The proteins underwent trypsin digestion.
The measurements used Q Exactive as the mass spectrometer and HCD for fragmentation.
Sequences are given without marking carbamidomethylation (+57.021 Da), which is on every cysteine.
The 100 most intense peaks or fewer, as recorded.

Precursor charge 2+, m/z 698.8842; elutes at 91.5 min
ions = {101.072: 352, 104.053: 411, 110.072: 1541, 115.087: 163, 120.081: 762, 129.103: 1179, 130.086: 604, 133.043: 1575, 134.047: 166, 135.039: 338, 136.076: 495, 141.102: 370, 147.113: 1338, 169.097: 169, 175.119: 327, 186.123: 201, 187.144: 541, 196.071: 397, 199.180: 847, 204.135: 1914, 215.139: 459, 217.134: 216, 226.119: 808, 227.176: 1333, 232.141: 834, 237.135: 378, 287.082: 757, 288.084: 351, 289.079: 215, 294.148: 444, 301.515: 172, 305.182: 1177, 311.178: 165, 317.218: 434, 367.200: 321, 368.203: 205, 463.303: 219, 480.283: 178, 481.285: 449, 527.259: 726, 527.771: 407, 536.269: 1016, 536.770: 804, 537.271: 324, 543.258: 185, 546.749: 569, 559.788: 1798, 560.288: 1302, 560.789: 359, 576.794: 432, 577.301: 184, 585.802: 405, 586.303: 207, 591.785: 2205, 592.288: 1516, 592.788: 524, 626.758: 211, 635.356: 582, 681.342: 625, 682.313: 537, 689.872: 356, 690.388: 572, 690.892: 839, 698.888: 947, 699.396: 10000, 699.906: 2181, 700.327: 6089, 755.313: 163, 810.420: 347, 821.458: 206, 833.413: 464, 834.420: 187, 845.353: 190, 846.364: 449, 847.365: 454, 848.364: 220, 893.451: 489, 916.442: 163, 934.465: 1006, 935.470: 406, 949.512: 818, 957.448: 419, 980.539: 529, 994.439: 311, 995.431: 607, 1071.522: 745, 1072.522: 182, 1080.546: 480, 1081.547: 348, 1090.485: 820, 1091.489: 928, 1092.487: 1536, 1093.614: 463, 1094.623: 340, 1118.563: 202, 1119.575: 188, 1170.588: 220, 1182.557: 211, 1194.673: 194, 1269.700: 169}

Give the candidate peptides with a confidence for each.
1) ILVHTDAAQMIGK 99%

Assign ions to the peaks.
Q immonium 101.072; M immonium 104.053; H immonium 110.072; y1-18 129.103; y1-17 130.086; y1 147.113; y2-18 186.123; a2 199.180; y2 204.135; b2 227.176; y3 317.218; b4 463.303; y10-18^2 527.259; y10^2 536.269; y10^2 isotope 536.770; y10^2 2nd isotope 537.271; y11-18^2 576.794; y11^2 585.802; y11^2 isotope 586.303; parent-18^2 689.872; parent^2 698.888; b8 821.458; y8 833.413; y8 isotope 834.420; y9-18 916.442; y9 934.465; y9 isotope 935.470; b9 949.512; y10 1071.522; y10 isotope 1072.522; b10 1080.546; b10 isotope 1081.547; y11 1170.588

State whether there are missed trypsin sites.
Missed cleavages: none.